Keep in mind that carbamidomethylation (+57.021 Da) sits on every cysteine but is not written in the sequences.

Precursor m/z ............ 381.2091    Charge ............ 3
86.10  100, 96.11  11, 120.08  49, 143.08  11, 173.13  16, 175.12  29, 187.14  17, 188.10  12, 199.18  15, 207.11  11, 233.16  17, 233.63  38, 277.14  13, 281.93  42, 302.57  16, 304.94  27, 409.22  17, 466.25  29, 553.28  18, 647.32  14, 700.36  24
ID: NTILFSPHGR, 90%
Modifications: none
Error: +1.3 ppm
Share of listed intensity explained: 59%
Bond coverage: 4 of 9
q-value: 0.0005
Taxon: Aspergillus brasiliensis
Order not shown by the fragments: N1-L4, P7-G9
Assignments:
imm(L/I): 86.10
imm(F): 120.08
y(1)+: 175.12
a(2)+: 188.10
y(4)++: 233.63
y(5)++: 277.14
y(4)+: 466.25
y(5)+: 553.28
y(6)+: 700.36

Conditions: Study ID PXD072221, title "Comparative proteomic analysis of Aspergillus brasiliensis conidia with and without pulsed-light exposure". The sample material stems from Aspergillus brasiliensis CBS 101740. Experimental condition: strain: CBS 101740; material: conidia; treatment: untreated control; dose: 0 J/cm2. Protease for the digest: trypsin. Source instrument: Q Exactive HF.